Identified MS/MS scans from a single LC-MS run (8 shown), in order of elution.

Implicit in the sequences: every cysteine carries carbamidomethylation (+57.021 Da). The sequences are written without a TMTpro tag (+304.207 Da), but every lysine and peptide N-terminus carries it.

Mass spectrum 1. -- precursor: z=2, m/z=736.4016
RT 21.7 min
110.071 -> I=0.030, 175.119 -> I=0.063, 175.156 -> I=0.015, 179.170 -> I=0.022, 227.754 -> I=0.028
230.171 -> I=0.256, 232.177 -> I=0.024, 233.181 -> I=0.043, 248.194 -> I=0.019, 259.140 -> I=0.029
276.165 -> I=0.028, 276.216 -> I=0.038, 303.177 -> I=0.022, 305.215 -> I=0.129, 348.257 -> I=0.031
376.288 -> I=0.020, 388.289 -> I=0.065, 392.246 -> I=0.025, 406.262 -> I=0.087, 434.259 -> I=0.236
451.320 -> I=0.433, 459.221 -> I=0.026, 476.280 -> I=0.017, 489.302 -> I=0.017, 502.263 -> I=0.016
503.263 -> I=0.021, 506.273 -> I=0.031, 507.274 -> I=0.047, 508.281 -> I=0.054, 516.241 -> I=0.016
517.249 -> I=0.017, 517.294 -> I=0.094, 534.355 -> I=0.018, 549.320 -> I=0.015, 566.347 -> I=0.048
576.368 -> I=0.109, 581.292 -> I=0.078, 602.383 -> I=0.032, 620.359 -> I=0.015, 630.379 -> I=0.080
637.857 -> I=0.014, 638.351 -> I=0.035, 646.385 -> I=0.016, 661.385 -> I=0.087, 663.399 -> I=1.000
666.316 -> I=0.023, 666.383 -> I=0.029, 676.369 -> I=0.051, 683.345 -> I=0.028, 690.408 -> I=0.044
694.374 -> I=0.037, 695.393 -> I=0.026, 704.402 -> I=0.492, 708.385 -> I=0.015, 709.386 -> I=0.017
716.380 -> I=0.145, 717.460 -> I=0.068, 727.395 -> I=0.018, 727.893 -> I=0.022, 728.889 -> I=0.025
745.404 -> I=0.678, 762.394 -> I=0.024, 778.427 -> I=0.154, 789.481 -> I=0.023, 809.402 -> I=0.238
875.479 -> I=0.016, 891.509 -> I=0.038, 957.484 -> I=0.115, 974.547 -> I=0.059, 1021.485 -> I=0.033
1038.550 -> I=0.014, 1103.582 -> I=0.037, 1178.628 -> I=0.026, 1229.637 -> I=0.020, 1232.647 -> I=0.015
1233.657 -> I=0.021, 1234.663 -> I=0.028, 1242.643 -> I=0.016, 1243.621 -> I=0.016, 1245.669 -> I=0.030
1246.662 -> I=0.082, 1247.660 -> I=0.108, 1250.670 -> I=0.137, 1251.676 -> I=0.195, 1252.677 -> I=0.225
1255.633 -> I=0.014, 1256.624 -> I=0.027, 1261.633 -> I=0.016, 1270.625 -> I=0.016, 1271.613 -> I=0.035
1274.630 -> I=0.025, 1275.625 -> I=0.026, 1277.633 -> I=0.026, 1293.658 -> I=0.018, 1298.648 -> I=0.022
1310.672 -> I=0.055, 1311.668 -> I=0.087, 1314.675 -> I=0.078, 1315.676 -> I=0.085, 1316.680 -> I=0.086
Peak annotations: y1 +K 451.32; y2 +D 566.35; y3 +P 663.40; y4 +D 778.43; y5 +I 891.51; y6 +M(ox) 1038.55; b1 +E 434.26; b2 +M(ox) 581.29; b3 +I 694.37; b4 +D 809.40; b6 +PD 1021.49; y2-NH3 549.32; y6-CH4SO 974.55; b2-CH4SO 517.29; b3-CH4SO 630.38; b3-H2O 676.37; b4-CH4SO 745.40; b6-CH4SO 957.48; a1 406.26; a3 666.38; precursor-CH4SO^2+ 704.40; precursor-H2O^2+ 727.40; precursor-NH3^2+ 727.89; cleaved tag 305.22
Match: EM(ox)IDPDK
Confidence: firm, 99%
Calculated monoisotopic mass: 1470.7885 Da | Bonds covered: 6 of 6 | Measured neutral mass: 1470.789 Da | Stretches of unproven order: none

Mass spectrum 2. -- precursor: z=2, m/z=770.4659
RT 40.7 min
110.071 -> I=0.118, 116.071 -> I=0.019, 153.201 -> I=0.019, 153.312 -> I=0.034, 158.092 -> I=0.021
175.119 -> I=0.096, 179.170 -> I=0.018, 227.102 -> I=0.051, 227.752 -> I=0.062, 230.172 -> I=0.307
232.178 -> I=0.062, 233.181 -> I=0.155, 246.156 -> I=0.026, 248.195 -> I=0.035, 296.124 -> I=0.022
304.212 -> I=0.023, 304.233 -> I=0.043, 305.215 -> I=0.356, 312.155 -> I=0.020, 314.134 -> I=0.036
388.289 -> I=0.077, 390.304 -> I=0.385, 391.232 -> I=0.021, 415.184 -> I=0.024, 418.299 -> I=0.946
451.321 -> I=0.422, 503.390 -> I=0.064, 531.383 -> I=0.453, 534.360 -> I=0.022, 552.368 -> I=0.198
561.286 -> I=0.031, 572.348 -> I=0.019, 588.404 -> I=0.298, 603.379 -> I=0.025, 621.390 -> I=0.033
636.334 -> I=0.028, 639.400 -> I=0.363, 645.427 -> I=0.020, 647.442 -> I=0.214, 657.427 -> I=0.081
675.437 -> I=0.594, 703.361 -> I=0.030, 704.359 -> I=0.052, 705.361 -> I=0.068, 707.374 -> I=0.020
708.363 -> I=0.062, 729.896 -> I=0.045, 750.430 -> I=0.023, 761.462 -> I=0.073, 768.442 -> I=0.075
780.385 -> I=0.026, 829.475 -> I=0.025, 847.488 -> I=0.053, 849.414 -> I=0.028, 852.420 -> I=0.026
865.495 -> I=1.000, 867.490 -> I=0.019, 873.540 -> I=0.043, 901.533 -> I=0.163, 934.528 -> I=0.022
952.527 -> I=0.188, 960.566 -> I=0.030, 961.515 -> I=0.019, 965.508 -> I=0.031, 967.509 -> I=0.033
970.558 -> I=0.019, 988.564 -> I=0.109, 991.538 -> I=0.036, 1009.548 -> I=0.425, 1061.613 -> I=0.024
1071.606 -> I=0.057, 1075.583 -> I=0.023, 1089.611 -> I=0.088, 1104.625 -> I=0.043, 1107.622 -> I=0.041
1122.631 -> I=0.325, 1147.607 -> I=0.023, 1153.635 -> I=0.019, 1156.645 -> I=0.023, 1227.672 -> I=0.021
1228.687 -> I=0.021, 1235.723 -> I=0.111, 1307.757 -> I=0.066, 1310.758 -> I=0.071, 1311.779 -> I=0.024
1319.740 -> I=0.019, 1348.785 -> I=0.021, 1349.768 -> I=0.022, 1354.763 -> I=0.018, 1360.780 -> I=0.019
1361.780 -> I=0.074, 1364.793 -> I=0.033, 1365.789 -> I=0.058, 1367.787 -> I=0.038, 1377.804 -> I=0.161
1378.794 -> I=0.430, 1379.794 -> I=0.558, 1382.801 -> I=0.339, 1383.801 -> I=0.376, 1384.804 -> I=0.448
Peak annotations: y1 +K 451.32; y2 +T 552.37; y3 +S 639.40; y4 +E 768.44; y5 +P 865.50; y6 +S 952.53; y7 +G 1009.55; y8 +L 1122.63; b1 +L 418.30; b2 +L 531.38; b3 +G 588.40; b4 +S 675.44; b6 +PE 901.53; b7 +S 988.56; b8 +T 1089.61; y2-H2O 534.36; y3-H2O 621.39; y4-H2O 750.43; y5-H2O 847.49; y7-H2O 991.54; y8-H2O 1104.63; b4-H2O 657.43; b7-H2O 970.56; b8-H2O 1071.61; a1 390.30; a2 503.39; a4 647.44; a6 873.54; a7 960.57; a8 1061.61; precursor-H2O^2+ 761.46; internal PE 227.10; internal SPE-H2O 296.12; internal SPE 314.13; internal PEST 415.18; cleaved tag 305.22
Match: LLGSPESTK
Confidence: firm, 99%
Calculated monoisotopic mass: 1538.9165 Da | Bonds covered: 8 of 8 | Measured neutral mass: 1538.917 Da | Stretches of unproven order: none

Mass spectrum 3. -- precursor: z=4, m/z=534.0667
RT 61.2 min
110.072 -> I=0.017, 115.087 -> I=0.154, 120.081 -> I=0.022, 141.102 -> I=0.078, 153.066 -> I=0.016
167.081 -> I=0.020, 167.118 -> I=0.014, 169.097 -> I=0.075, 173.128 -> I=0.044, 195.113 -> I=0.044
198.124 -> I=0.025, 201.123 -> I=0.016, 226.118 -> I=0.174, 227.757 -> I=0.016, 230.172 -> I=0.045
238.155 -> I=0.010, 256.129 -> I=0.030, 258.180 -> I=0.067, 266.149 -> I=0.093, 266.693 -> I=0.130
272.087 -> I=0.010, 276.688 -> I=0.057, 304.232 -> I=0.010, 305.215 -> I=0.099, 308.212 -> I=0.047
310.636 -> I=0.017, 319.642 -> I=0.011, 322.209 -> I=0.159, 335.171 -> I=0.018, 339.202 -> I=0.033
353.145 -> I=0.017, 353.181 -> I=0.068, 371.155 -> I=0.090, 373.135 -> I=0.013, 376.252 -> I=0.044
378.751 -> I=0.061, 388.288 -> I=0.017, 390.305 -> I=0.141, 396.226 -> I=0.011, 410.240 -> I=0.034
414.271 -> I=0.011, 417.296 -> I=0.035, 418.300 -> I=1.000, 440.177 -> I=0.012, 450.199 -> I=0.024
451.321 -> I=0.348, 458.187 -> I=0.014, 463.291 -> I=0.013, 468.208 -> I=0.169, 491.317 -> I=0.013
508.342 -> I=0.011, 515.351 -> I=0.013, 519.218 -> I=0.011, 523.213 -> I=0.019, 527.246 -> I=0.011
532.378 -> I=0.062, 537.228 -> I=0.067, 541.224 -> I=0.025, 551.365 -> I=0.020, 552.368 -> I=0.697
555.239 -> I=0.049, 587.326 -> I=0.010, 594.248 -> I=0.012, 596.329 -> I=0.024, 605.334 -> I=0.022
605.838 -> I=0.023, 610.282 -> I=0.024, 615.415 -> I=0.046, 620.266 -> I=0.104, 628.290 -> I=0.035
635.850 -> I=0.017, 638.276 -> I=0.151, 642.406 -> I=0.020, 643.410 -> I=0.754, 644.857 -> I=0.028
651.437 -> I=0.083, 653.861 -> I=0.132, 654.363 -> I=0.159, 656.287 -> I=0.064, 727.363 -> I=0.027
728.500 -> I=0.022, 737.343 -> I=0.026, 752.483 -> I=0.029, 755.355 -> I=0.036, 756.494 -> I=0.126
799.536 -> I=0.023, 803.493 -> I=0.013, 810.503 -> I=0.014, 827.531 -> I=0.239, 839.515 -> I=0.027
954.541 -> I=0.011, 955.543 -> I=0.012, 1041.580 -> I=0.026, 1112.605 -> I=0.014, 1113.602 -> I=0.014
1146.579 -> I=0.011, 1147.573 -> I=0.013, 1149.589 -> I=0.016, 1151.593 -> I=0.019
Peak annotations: y1 +K 451.32; y2 +T 552.37; y2^2+ 276.69; y3 +V 651.44; y4 +T 752.48; y5 +S 839.52; y6 +D 954.54; y7 +S 1041.58; y8 +A 1112.61; y9^2+ +P 605.33; y10^2+ +P 653.86; b1 +I 418.30; b2 +P 515.35; b3 +Q 643.41; b4 +L 756.49; b5 +A 827.53; y9-H2O^2+ 596.33; y10-H2O^2+ 644.86; b5-NH3 810.50; a1 390.31; a3 615.42; a4 728.50; a5 799.54; internal AP-CO 141.10; internal PP-CO 167.12; internal AP 169.10; internal TV-CO 173.13; internal PP 195.11; internal PQ-CO 198.12; internal TV 201.12; internal PQ 226.12; internal PAS 256.13; internal APP 266.15; internal PQL 339.20; internal PPAS 353.18; internal PASD 371.16; internal PQLA 410.24; internal PASDS 458.19; internal PPASD 468.21; internal PPASDS 555.24; cleaved tag 305.22; y9^2+ M+1 605.84; y10^2+ M+1 654.36; y6 M+1 955.54; y8 M+1 1113.60
Match: IPQLAPPASDSTVTK
Confidence: firm, 99%
Calculated monoisotopic mass: 2132.2338 Da | Bonds covered: 14 of 14 | Measured neutral mass: 2132.238 Da | Stretches of unproven order: none

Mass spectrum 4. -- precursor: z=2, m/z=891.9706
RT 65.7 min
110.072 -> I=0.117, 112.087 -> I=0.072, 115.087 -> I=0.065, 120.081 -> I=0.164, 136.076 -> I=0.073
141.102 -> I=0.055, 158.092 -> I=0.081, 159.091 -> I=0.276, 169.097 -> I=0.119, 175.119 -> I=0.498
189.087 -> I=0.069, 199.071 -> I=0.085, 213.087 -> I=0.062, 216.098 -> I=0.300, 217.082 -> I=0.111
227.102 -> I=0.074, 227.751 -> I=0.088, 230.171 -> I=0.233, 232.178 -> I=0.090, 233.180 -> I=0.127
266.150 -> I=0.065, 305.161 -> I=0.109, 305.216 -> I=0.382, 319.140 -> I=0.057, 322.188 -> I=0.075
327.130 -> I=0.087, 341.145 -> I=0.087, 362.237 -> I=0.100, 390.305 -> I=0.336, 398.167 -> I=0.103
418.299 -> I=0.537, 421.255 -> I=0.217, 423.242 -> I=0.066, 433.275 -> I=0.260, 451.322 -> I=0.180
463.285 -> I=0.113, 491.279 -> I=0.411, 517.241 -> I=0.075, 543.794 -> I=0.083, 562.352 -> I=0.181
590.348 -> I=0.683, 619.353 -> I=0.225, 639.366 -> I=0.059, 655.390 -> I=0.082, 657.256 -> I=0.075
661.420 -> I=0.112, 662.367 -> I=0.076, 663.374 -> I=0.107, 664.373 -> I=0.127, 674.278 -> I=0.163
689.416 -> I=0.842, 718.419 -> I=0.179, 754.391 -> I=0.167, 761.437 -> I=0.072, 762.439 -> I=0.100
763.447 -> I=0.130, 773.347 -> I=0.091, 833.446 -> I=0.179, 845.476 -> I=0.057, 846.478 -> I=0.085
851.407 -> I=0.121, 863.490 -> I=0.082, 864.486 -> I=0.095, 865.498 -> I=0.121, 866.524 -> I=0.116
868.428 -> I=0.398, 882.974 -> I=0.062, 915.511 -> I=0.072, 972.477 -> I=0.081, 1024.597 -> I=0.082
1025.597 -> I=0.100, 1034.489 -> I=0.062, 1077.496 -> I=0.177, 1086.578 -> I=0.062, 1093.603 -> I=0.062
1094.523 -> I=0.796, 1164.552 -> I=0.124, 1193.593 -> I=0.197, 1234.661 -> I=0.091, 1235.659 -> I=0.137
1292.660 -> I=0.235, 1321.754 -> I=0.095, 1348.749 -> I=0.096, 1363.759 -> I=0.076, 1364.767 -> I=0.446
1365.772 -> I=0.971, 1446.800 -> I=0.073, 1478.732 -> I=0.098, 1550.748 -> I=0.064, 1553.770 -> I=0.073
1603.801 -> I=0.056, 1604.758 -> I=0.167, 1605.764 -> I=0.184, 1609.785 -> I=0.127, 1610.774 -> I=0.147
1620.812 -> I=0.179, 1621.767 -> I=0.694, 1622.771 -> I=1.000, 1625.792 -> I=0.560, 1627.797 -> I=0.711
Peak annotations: y1 +R 175.12; y2 +F 322.19; y3 +V 421.26; y6 +GFE 754.39; y7 +N 868.43; y9 +PE 1094.52; y10 +V 1193.59; y11 +V 1292.66; b1 +G 362.24; b2 +E 491.28; b3 +V 590.35; b4 +V 689.42; b6 +PE 915.51; b8 +NG 1086.58; y1-NH3 158.09; y2-NH3 305.16; y7-NH3 851.41; y9-NH3 1077.50; a2 463.29; a3 562.35; a4 661.42; precursor-H2O^2+ 882.97; internal NGF 319.14; internal PEN 341.15; internal PENG 398.17; internal PENGFE 674.28; imm. R-NH3 112.09; imm. F 120.08; cleaved tag 305.22
Match: GEVVPENGFEVFR
Confidence: firm, 99%
Calculated monoisotopic mass: 1781.9273 Da | Bonds covered: 10 of 12 | Measured neutral mass: 1781.927 Da | Stretches of unproven order: P5-E6, F9-E10

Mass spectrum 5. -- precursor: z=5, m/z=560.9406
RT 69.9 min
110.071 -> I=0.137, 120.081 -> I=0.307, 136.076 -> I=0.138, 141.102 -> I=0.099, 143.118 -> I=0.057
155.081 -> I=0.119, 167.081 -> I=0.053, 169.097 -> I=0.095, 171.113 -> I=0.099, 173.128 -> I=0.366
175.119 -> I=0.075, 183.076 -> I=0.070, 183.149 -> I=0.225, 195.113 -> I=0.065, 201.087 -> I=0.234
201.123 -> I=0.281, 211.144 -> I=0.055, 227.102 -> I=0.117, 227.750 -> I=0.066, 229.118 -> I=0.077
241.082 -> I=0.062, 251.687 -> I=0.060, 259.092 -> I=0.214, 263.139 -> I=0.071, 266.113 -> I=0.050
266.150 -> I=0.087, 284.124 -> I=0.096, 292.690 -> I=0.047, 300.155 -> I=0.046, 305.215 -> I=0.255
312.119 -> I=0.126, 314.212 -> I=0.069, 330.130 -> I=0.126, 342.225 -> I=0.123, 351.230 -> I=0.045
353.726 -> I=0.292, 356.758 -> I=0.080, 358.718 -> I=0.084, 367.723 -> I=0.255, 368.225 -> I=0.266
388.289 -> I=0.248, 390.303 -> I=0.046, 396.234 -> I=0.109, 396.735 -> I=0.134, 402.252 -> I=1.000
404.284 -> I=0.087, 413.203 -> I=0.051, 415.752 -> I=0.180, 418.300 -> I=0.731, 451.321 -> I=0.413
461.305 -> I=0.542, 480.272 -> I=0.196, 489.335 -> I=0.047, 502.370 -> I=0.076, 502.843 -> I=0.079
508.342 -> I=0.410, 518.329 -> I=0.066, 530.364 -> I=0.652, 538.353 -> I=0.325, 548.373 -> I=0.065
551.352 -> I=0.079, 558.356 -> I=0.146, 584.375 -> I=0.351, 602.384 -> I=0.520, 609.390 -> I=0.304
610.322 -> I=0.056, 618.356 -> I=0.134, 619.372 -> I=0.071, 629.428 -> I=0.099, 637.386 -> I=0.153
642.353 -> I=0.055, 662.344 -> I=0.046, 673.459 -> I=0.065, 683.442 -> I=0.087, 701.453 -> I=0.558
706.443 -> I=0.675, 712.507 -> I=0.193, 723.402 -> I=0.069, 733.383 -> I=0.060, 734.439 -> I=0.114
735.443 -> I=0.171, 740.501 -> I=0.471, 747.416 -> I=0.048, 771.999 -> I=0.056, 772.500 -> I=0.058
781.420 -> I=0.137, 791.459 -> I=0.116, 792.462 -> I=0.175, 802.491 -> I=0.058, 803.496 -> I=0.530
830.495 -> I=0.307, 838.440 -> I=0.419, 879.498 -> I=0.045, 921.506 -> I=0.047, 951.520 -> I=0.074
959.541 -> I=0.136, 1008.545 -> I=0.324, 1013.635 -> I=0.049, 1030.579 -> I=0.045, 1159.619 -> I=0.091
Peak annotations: y1 +K 451.32; y2 +S 538.35; y3 +A 609.39; y4 +P 706.44; y4^2+ 353.73; y5 +P 803.50; y5^2+ 402.25; y7 +PL 1013.64; y9^2+ +PK 772.00; b1 +L 418.30; b3 +PS 602.38; b4 +V 701.45; b5 +E 830.50; b6 +E 959.54; b7 +A 1030.58; b8 +E 1159.62; b3-H2O 584.38; b4-H2O 683.44; a1 390.30; a4 673.46; internal PPA 266.15; internal AEV 300.16; internal EEA-H2O 312.12; internal EEA 330.13; internal PSVE 413.20; internal VPK 629.43; internal PKPL 740.50; cleaved tag 305.22; y9^2+ M+1 772.50
Match: LPSVEEAEVPKPLPPASK
Confidence: firm, 99%
Calculated monoisotopic mass: 2799.6568 Da | Bonds covered: 14 of 17 | Measured neutral mass: 2799.667 Da | Stretches of unproven order: P2-S3, P10-K11, P12-L13

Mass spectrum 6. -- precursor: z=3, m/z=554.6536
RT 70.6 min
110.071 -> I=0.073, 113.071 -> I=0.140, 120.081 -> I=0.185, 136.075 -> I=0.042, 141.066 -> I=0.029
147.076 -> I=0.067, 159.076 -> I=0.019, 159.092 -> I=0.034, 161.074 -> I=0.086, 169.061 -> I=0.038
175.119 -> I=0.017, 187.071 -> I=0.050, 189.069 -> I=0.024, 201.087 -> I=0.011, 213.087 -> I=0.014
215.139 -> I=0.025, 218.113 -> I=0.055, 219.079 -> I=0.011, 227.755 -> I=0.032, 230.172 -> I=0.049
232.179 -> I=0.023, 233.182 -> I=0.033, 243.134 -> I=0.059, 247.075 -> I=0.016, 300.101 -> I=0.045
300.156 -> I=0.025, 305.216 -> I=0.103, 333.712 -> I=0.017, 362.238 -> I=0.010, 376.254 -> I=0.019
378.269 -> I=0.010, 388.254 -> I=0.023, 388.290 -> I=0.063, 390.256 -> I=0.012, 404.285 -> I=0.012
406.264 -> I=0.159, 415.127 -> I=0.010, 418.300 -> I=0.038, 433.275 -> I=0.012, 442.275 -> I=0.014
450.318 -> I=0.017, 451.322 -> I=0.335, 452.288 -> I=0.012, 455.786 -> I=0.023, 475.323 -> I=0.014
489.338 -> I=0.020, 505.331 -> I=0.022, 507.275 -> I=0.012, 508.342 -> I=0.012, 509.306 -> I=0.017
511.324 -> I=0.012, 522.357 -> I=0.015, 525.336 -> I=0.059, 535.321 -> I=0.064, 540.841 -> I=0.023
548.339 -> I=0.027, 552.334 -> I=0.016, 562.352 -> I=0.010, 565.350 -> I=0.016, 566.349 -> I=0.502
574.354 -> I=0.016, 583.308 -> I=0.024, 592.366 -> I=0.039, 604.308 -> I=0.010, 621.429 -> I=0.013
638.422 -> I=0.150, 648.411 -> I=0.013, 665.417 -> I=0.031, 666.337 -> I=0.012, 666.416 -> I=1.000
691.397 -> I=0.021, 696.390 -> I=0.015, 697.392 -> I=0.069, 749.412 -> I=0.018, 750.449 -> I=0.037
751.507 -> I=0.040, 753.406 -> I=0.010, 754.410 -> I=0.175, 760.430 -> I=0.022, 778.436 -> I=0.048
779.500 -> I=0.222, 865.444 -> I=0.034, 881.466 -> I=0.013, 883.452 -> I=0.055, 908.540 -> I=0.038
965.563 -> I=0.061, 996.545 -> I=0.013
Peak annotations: y1 +K 451.32; y2 +D 566.35; y3 +M 697.39; y4 +G 754.41; y5 +E 883.45; y6 +I 996.55; b1 +T 406.26; b3 +FL 666.42; b4 +I 779.50; b5 +E 908.54; b6 +G 965.56; y2-H2O 548.34; y5-H2O 865.44; b2-H2O 535.32; b3-H2O 648.41; a1 378.27; a2 525.34; a3 638.42; a4 751.51; internal EG-CO 159.08; internal GM-CO 161.07; internal EG-H2O 169.06; internal EG 187.07; internal GM 189.07; internal IE-CO 215.14; internal MD-CO 219.08; internal IE 243.13; internal MD 247.08; internal IEG 300.16; imm. F 120.08; cleaved tag 305.22
Match: TFLIEGMDK
Confidence: firm, 99%
Calculated monoisotopic mass: 1660.9355 Da | Bonds covered: 7 of 8 | Measured neutral mass: 1660.939 Da | Stretches of unproven order: F2-L3

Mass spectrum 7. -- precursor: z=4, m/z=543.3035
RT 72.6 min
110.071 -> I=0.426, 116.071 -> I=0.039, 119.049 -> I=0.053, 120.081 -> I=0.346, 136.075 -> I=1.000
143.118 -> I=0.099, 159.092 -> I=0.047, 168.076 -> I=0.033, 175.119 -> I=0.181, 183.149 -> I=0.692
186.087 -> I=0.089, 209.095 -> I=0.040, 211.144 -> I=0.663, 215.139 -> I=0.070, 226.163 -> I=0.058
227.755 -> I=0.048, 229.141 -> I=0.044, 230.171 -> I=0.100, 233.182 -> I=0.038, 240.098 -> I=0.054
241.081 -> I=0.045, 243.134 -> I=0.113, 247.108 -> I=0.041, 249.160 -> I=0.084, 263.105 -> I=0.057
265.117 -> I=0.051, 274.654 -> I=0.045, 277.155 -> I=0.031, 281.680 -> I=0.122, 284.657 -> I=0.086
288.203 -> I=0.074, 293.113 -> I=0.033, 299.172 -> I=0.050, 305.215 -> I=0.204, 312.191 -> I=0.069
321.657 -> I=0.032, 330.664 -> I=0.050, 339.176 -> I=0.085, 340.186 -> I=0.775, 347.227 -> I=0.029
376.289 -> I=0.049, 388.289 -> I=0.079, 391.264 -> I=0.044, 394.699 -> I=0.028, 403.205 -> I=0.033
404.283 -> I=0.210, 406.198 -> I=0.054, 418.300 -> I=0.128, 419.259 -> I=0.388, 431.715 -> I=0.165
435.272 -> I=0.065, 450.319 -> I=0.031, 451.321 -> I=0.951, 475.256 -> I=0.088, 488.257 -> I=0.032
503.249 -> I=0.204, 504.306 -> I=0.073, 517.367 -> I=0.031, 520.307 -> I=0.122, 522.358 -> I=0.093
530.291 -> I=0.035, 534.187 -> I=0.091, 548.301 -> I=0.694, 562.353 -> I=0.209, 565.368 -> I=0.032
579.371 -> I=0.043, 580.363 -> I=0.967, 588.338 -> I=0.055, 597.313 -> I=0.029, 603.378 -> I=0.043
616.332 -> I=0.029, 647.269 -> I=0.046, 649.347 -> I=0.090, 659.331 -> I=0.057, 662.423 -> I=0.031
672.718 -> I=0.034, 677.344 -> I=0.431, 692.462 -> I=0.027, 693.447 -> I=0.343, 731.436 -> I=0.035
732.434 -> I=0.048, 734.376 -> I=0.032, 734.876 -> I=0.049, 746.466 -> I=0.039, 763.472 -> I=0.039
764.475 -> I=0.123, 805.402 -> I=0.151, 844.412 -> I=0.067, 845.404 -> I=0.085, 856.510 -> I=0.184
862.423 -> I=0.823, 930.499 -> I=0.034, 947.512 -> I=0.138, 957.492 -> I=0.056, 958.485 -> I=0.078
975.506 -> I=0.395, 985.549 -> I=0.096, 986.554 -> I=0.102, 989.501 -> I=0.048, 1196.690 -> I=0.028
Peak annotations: y1 +K 451.32; y1^2+ 226.16; y2 +E 580.36; y3 +L 693.45; y3^2+ 347.23; y4 +Y 856.51; y5 +E 985.55; b1 +N 419.26; b2 +E 548.30; b3 +E 677.34; b4 +Q 805.40; b5 +G 862.42; b6 +I 975.51; y2-H2O 562.35; y2-H2O^2+ 281.68; b2-H2O 530.29; b3-H2O 659.33; b5-H2O 844.41; b5-NH3 845.40; b6-H2O 957.49; b6-NH3 958.49; a1 391.26; a2 520.31; a3 649.35; a6 947.51; internal IP-CO 183.15; internal QG 186.09; internal IP 211.14; internal LE-CO 215.14; internal LE 243.13; internal YL-CO 249.16; internal EY-CO 265.12; internal YL 277.16; internal EY 293.11; internal QGI 299.17; internal PLE 340.19; internal LEY 406.20; internal PLEY 503.25; internal PLEYL 616.33; imm. Y 136.08; cleaved tag 305.22; y5 M+1 986.55
Match: NEEQGIPLEYLEK
Confidence: firm, 99%
Calculated monoisotopic mass: 2169.1814 Da | Bonds covered: 11 of 12 | Measured neutral mass: 2169.185 Da | Stretches of unproven order: P7-L8

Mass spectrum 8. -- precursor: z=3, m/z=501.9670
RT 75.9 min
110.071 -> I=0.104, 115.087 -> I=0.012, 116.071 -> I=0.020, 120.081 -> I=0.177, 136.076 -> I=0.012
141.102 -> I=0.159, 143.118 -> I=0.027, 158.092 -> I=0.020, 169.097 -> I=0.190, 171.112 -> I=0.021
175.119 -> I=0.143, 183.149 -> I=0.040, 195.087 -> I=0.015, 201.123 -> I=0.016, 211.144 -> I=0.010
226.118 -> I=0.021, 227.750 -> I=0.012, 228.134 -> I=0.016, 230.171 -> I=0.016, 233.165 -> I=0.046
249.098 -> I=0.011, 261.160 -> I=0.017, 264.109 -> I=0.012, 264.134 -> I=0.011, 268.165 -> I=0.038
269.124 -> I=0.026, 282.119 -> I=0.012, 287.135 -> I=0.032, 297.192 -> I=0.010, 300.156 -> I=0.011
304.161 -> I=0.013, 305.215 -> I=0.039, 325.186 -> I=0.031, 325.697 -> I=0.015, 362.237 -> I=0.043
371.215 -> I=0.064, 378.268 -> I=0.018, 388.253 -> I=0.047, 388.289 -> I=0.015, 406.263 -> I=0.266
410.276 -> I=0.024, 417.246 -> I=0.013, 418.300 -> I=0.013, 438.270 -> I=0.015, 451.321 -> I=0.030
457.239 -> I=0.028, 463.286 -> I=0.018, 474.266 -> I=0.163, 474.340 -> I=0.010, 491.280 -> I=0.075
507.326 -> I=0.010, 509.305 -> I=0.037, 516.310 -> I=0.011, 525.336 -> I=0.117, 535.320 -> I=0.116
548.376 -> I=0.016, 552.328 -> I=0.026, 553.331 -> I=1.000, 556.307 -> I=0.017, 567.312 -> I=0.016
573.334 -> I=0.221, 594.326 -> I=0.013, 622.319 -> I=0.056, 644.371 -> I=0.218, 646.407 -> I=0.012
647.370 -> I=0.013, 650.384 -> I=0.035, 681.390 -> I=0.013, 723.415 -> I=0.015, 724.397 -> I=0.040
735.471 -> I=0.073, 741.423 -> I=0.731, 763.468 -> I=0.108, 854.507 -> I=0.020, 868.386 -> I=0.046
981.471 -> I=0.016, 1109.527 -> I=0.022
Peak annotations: y1 +R 175.12; y2 +E 304.16; y3 +L 417.25; y4 +G 474.27; y5 +V 573.33; y6 +A 644.37; y7 +P 741.42; y7^2+ 371.22; y8 +L 854.51; b1 +T 406.26; b2 +F 553.33; b3 +P 650.38; b4 +L 763.47; y1-NH3 158.09; y2-NH3 287.14; y4-NH3 457.24; y5-NH3 556.31; y7-H2O 723.42; y7-NH3 724.40; b2-H2O 535.32; a1 378.27; a2 525.34; a4 735.47; internal PA-CO 141.10; internal AV-CO 143.12; internal PA 169.10; internal AV 171.11; internal PL-CO 183.15; internal PL 211.14; internal AVG 228.13; internal PAV 268.17; internal GLE 300.16; internal PAVG 325.19; internal PAVGL 438.27; internal PAVGLE 567.31; imm. F 120.08; cleaved tag 305.22
Match: TFPLPAVGLER
Confidence: firm, 99%
Calculated monoisotopic mass: 1502.8782 Da | Bonds covered: 10 of 10 | Measured neutral mass: 1502.879 Da | Stretches of unproven order: none

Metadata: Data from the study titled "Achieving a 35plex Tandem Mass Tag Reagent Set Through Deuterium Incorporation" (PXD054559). Sample from Homo sapiens. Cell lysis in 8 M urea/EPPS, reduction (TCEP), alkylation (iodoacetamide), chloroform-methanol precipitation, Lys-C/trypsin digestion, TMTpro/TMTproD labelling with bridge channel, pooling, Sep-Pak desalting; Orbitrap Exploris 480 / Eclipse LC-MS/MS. Cleaved with trypsin. The fragments were produced by HCD.